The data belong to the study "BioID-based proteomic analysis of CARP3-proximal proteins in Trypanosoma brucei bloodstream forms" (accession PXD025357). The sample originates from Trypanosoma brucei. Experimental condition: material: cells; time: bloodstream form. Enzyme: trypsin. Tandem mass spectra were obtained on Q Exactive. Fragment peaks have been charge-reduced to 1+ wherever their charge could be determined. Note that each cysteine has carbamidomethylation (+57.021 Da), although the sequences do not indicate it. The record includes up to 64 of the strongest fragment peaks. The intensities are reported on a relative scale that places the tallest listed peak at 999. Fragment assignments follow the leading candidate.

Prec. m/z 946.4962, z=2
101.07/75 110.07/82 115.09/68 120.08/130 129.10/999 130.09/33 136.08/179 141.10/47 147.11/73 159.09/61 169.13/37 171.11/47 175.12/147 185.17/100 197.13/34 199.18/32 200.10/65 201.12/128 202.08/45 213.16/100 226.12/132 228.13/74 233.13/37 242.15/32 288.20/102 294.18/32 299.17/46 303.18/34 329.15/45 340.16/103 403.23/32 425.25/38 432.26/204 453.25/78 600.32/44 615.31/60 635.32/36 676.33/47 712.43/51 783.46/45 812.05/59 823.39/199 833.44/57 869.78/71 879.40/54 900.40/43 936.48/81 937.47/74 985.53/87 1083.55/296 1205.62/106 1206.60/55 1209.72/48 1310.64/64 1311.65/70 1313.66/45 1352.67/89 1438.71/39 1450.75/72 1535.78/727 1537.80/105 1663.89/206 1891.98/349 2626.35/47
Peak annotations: 175.12 is y1+ +R; 432.26 is y4+ +GTV; 676.33 is y6+ +ED; 823.39 is y7+ +F; 936.48 is y8+ +I; 1083.55 is y9+ +F; 1535.78 is y13+; 1663.89 is y14+ +K; 600.32 is b10-NH3++; 201.12 is a2+; 340.16 is internal PQN; 453.25 is internal PQNI; 101.07 is imm Q; 120.08 is imm F
Best hit: DIKPQNIFIFEDGTVR
Probability: 99%
Modifications: none; Formula: C86H134N22O26; Monoisotopic mass: 1890.9840 Da; Mass error: -3.2 ppm; Matched intensity: 36%; Cleavages seen: 8 of 15; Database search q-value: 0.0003; From protein: non-specific serine/threonine protein kinase (25N14.205, Q586J4); Order taken from the database: D1-I2, P4-I7, E11-D12, G13-V15